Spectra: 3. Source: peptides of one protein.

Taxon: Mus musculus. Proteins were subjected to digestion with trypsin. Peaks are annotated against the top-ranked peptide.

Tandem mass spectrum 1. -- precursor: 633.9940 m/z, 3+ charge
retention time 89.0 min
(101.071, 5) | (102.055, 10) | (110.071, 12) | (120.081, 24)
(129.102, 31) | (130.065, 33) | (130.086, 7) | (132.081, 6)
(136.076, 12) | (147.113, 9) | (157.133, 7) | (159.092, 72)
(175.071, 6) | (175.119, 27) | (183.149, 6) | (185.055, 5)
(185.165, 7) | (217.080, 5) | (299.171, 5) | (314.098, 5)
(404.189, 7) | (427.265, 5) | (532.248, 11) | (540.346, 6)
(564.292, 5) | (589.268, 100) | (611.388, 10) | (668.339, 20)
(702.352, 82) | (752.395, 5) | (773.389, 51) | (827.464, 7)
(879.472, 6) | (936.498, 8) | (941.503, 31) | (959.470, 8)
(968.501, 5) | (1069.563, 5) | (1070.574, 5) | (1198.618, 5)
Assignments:
175.119 y1
404.189 y3
532.248 y4
589.268 y5
702.352 y6
773.389 y7
959.470 y8
427.265 b4
540.346 b5
611.388 b6
827.464 b8
941.503 b9
564.292 b10++
1198.618 b11
120.081 b2-H2O++
217.080 internal SE
299.171 internal QGL
101.071 imm. Q
102.055 imm. E
159.092 imm. W
Candidate: KQGLLASENWALGQNDR
Confidence: 0.99

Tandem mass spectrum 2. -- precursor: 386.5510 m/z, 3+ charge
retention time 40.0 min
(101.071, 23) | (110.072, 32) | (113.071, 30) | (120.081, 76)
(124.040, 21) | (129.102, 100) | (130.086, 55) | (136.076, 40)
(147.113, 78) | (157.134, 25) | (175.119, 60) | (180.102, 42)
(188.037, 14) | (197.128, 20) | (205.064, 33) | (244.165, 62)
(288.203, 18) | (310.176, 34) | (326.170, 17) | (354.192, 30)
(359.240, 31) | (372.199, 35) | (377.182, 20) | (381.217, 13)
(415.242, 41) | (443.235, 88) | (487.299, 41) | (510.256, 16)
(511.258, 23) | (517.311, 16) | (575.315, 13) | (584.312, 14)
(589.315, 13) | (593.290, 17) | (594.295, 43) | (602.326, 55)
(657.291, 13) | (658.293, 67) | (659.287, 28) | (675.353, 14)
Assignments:
175.119 y1
288.203 y2
359.240 y3
487.299 y5
602.326 y6
372.199 b3
443.235 b4
584.312 y6-H2O
354.192 b3-H2O
415.242 a4
101.071 imm. Q
Candidate: RSQALDGAAIR
Confidence: 0.99

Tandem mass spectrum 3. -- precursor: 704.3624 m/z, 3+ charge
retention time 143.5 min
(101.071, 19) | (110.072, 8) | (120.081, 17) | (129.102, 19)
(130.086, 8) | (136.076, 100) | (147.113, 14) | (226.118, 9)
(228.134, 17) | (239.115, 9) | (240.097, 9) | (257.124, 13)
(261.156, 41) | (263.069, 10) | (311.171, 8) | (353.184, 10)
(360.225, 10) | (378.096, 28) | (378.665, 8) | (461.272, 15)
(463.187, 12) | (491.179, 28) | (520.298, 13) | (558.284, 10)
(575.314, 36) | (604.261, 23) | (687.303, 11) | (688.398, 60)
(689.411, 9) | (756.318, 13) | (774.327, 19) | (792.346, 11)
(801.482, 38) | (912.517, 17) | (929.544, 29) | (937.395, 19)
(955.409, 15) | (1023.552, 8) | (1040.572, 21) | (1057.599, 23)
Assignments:
147.113 y1
261.156 y2
360.225 y3
461.272 y4
575.314 y5
688.398 y6
801.482 y7
929.544 y8
1057.599 y9
263.069 b2
378.096 b3
491.179 b4
604.261 b5
792.346 b7
955.409 b8
129.102 y1-H2O
130.086 y1-NH3
558.284 y5-NH3
912.517 y8-NH3
1040.572 y9-NH3
520.298 y9-H2O++
687.303 b6-H2O
774.327 b7-H2O
937.395 b8-H2O
463.187 a4
228.134 internal VQ
257.124 internal QQ
101.071 imm. Q
136.076 imm. Y
Candidate: M[Oxidation]DDLLTSYVQQLLNTVNK
Confidence: 0.99

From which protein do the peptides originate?
Unconventional myosin-VIIb (Myo7b, Q99MZ6).